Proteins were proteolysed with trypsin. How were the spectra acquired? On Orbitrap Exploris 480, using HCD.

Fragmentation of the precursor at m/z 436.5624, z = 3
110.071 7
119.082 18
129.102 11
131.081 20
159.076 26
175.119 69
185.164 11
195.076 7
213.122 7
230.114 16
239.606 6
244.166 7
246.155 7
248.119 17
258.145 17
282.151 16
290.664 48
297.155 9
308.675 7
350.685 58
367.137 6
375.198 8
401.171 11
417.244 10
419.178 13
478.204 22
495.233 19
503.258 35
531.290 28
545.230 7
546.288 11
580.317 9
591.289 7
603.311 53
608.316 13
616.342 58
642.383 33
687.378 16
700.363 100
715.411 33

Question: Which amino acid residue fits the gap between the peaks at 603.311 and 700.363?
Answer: The spacing comes out at 97.052. That corresponds to proline (P), residue mass 97.053.

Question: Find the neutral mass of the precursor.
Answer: Evaluating 3 × (m/z − 1.00728) gives 1306.665 Da.

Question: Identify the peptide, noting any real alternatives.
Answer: KDHNIPGELER [firm]

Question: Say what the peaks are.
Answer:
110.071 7 immonium H
119.082 18 ?
129.102 11 ?
131.081 20 ?
159.076 26 ?
175.119 69 y1
185.164 11 ?
195.076 7 ?
213.122 7 ?
230.114 16 ?
239.606 6 b4-NH3^2
244.166 7 ?
246.155 7 ?
248.119 17 b4^2
258.145 17 ?
282.151 16 ?
290.664 48 ?
297.155 9 ?
308.675 7 ?
350.685 58 y6^2
367.137 6 int DHN
375.198 8 ?
401.171 11 ?
417.244 10 y3
419.178 13 ?
478.204 22 b4-NH3
495.233 19 b4
503.258 35 ?
531.290 28 ?
545.230 7 ?
546.288 11 y4
580.317 9 a5
591.289 7 b5-NH3
603.311 53 y5
608.316 13 b5
616.342 58 ?
642.383 33 ?
687.378 16 ?
700.363 100 y6
715.411 33 ?

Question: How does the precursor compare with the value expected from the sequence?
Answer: Calculated m/z: 436.5616; error: +1.8 ppm.